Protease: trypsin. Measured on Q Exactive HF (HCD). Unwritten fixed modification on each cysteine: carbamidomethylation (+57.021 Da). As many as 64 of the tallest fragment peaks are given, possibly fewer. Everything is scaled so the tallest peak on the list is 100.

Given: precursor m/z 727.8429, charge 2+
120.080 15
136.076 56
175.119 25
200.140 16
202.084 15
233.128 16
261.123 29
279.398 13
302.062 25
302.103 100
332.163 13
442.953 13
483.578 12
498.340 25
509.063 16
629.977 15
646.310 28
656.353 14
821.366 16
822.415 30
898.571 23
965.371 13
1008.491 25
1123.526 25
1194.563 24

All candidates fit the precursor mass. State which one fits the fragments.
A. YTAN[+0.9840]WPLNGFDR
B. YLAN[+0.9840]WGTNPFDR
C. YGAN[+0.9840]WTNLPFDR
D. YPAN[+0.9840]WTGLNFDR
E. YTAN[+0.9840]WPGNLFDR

Best fit: D

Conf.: good
Peak assignments: {"F immonium": 120.08, "Y immonium": 136.08, "y1": 175.12, "a2": 233.13, "b2": 261.12, "b3": 332.16, "y11++": 646.31, "y7": 822.42, "y8": 1008.49, "y9": 1123.53, "y10": 1194.56}